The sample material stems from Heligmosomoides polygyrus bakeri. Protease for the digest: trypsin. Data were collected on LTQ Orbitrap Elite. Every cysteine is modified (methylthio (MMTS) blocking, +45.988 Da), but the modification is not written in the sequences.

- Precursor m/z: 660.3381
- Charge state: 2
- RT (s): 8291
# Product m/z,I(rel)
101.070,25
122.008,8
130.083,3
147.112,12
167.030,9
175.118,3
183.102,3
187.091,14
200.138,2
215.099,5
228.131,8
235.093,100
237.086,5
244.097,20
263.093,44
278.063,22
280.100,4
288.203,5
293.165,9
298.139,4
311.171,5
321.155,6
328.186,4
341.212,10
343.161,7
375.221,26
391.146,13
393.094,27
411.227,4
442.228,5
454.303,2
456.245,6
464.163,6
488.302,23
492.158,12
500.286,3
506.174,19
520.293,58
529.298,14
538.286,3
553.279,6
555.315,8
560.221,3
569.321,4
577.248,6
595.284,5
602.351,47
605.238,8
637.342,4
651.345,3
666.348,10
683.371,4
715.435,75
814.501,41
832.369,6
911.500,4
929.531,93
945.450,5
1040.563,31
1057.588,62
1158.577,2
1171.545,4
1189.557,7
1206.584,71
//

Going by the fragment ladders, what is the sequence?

The precursor m/z of 660.3381 at charge 2+ translates to a neutral mass of 1318.662 Da.

Take water plus a proton (19.018) as the start and read the y series from the C-terminus:
y1 147.112: +128.094 = K
y3 375.221: +228.109 = a gap consistent with D + L/I, or E + V, or M + P
y4 488.302: +113.081 = L/I
y5 602.351: +114.049 = N
y6 715.435: +113.084 = L/I
y7 814.501: +99.066 = V
y8 929.531: +115.030 = D
y9 1057.588: +128.057 = Q
y10 1206.584: +148.996 = C(+45.99)
Mass difference, last y ion to MH+: 113.08 = L/I

The b ladder begins at 1.007 (a proton) and is read from the N-terminus:
b? 391.146: +390.139 = a gap of unknown composition
b? 506.174: +115.028 = D
b? 605.238: +99.064 = V
b? 832.369: +227.131 = a gap consistent with A + R, or L/I + N, or Q + V
b? 945.450: +113.081 = L/I
Step from the last b ion to MH+ less water: 356.21 = a gap of unknown composition

What the steps support is LCQDVLNL(228.109 Da)K; they leave the rest open. Any L could be I.

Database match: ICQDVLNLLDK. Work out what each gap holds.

228.109 = LD (calculated 228.111)
Peptide mass: 1318.662 Da (calculated).

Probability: 99%
Labelled peaks:
147.112	y1 +K
375.221	y3 +LD
488.302	y4 +L
602.351	y5 +N
715.435	y6 +L
814.501	y7 +V
929.531	y8 +D
1057.588	y9 +Q
529.298	y9(2+)
1206.584	y10 +C
391.146	b3 +ICQ
506.174	b4 +D
605.238	b5 +V
832.369	b7 +LN
945.450	b8 +L
293.165	y5-17(2+)
1040.563	y9-17
520.293	y9-18(2+)
1189.557	y10-17
595.284	y10-17(2+)
235.093	a2
577.248	a5
278.063	int(CQ)
328.186	int(DVL)
343.161	int(QDV)
442.228	int(DVLN)
454.303	int(LNLL)
456.245	int(QDVL)
492.158	int(CQDV)
101.070	imm Q